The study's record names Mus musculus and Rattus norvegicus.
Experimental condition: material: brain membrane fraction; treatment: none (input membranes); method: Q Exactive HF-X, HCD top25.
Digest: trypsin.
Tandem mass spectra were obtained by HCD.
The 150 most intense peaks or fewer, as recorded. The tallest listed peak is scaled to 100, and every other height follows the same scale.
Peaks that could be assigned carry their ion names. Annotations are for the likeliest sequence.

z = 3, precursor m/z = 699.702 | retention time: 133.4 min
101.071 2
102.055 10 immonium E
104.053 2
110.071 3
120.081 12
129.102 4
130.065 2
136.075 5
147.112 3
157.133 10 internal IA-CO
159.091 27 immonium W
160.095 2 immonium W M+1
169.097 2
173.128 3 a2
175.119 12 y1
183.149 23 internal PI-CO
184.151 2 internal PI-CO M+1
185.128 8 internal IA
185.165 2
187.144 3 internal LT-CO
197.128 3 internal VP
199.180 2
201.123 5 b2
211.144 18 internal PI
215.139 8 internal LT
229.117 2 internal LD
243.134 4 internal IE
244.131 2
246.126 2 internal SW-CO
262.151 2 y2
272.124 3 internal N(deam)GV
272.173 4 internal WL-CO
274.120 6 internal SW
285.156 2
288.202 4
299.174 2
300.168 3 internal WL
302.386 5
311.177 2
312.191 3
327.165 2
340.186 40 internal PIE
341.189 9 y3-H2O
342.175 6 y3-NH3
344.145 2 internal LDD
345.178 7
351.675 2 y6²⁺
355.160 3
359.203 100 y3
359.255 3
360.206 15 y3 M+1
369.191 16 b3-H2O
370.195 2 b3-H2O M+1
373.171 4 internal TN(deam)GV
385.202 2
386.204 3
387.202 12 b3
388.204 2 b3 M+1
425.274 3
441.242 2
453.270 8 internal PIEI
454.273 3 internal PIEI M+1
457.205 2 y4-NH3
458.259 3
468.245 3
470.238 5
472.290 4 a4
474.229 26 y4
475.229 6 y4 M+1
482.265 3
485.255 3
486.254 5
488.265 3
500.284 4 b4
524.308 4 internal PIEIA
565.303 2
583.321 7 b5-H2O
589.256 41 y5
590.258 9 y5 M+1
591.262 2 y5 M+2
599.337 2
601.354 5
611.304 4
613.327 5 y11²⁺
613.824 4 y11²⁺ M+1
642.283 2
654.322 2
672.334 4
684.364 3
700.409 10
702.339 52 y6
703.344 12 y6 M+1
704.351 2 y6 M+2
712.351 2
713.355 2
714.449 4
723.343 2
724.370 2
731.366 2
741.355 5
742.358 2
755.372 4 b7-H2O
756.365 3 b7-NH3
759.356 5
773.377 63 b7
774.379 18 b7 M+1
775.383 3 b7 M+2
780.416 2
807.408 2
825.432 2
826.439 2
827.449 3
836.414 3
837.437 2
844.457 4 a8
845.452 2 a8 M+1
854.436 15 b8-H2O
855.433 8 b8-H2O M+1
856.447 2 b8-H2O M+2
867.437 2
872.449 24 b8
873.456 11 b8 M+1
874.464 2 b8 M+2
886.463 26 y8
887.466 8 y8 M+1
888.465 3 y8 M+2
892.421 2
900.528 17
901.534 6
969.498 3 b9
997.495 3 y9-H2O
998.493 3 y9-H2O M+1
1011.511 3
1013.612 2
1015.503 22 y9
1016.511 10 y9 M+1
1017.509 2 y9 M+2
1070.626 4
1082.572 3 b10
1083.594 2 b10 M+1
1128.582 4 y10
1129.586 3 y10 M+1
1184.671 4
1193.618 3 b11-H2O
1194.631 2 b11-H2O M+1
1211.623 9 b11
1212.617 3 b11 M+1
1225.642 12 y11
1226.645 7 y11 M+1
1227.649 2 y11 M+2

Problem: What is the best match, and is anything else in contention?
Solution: ISWLTN(deam)GVPIEIALDDPSR - 0.95